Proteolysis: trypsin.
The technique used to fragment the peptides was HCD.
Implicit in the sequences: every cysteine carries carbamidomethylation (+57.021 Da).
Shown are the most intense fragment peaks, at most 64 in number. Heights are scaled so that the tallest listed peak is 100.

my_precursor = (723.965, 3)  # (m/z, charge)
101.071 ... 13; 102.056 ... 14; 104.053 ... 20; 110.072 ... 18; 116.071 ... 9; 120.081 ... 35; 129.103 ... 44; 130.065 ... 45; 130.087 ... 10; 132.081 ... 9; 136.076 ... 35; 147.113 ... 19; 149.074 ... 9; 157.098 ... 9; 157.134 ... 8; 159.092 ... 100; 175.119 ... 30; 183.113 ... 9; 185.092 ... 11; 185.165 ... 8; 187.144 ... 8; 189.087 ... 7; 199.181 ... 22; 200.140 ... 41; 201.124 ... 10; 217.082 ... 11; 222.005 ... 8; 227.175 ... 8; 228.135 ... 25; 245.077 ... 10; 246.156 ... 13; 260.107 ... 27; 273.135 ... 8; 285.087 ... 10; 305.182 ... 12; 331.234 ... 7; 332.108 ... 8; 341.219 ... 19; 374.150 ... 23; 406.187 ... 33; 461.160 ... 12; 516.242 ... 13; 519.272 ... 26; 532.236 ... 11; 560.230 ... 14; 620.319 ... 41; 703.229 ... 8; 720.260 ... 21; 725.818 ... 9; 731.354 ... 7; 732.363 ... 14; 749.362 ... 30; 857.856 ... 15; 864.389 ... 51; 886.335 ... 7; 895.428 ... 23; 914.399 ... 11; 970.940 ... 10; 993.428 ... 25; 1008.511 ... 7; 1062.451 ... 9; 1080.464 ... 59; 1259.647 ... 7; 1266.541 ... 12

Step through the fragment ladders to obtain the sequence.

From precursor m/z 723.965 and charge 3+, the neutral mass comes to 2168.873 Da.

With water plus a proton (19.018) as the starting point, the y ladder from the C-terminus reads:
y1 175.119: +156.101 = R
y2 246.156: +71.037 = A
y3 406.187: +160.031 = C(+57.02)
y4 519.272: +113.085 = L/I
y5 620.319: +101.047 = T
y6 749.362: +129.043 = E
y7 864.389: +115.027 = D
y8 993.428: +129.039 = E
y9 1080.464: +87.036 = S
y10 1266.541: +186.077 = W
Mass difference, last y ion to MH+: 903.34 = an unassigned stretch

Beginning at a proton (1.007), read the b ions from the N-terminus:
b2 260.107: +259.100 = possibly C(+57.02) + V, or M + Q
b3 374.150: +114.043 = N
b4 560.230: +186.080 = W
b5 720.260: +160.030 = C(+57.02)

Across the two ladders, b 720.260 to the complement of y 1266.541: 184.09 = possibly P + S

Sequence with mass gaps: [gap 259.100]NWC[gap 184.09]WSEDETLCAR. L is written for L/I.

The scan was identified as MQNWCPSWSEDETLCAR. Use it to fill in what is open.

The gap of 259.100 is MQ, calculated 259.099.
The gap of 184.09 is PS, calculated 184.085.
Whole peptide: calculated 2168.871 Da, measured 2168.873.

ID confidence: 99%
Peak assignments: 101.071 imm(Q), 102.056 imm(E), 104.053 imm(M), 157.098 internal PS-CO, 159.092 imm(W), 175.119 y1, 185.092 internal PS, 189.087 internal SE-CO, 217.082 internal SE, 245.077 internal ED, 246.156 y2, 260.107 b2, 332.108 internal SED, 374.150 b3, 406.187 y3, 461.160 internal NWC, 519.272 y4, 532.236 a4, 560.230 b4, 620.319 y5, 703.229 b5-NH3, 720.260 b5, 725.818 y12^2+, 731.354 y6-H2O, 749.362 y6, 864.389 y7, 886.335 b7-H2O, 993.428 y8, 1062.451 y9-H2O, 1080.464 y9, 1266.541 y10